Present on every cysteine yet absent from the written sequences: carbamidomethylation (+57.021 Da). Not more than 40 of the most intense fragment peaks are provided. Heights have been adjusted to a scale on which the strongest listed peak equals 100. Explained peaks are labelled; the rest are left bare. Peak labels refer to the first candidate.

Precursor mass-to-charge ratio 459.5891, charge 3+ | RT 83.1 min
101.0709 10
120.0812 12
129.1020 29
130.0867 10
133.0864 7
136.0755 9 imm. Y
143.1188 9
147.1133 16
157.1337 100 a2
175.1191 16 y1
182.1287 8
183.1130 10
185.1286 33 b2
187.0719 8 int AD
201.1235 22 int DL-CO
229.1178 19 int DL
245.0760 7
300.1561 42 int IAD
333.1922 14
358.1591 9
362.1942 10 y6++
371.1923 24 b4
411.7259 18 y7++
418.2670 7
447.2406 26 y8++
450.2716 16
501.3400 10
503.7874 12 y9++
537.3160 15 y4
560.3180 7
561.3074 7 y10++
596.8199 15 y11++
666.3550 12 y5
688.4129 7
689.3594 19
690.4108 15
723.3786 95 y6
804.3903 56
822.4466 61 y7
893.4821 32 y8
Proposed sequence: AIADLAVGEAKYR
Conf.: 0.99
PTMs: none | Formula: C61H101N17O19 | Error: -0.4 ppm | Share of listed intensity explained: 67% | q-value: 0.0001 | Species: Saccharomyces cerevisiae | Measured neutral mass: 1375.745 Da | Order taken from the database: A1-I2, A10-Y12

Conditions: Material from Saccharomyces cerevisiae was analysed. Sample details: material: mitochondria. Digestion: trypsin. Instrument of acquisition: Orbitrap Exploris 480.